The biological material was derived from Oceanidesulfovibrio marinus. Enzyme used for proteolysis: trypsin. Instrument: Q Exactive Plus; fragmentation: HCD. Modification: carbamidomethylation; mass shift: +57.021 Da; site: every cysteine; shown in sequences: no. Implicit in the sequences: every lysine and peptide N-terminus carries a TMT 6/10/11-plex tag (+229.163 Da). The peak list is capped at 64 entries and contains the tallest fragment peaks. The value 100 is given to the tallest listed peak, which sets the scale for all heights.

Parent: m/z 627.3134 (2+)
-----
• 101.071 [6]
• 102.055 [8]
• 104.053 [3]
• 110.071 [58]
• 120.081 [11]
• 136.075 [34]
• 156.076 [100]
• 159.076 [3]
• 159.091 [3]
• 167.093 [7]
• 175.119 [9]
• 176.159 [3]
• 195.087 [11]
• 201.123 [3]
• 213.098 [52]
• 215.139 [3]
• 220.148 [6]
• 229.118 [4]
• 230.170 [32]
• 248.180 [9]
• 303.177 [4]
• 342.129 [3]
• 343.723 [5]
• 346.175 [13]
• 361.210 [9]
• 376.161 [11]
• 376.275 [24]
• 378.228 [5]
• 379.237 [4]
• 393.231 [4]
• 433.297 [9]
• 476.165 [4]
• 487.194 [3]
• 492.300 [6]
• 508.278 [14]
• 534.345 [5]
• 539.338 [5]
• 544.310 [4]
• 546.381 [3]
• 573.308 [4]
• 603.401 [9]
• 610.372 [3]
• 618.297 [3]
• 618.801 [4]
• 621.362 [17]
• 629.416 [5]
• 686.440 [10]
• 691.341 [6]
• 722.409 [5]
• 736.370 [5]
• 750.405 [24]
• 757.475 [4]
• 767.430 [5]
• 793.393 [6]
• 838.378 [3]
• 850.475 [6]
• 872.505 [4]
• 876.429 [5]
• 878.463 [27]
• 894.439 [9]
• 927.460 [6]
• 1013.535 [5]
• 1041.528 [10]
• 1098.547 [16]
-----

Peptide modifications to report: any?
No reportable modification.

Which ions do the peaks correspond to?
101.071	imm(Q)
102.055	imm(E)
104.053	imm(M)
110.071	imm(H)
120.081	imm(F)
136.075	imm(Y)
156.076	y1
195.087	y2-H2O
213.098	y2
230.170	whole tag
361.210	b1
376.161	y3
487.194	y4-NH3
508.278	b2
618.801	parent-NH3 2+
621.362	b3
722.409	a4
750.405	b4
878.463	b5
1013.535	a6
1041.528	b6
1098.547	b7

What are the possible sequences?
* MFLEQYGH: almost certain, 99%

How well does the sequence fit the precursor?
We calculate m/z 627.3129, so the error is +0.7 ppm.

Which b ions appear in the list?
b1, b2, b3, b4, b5, b6 and b7.

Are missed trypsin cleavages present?
Zero missed sites.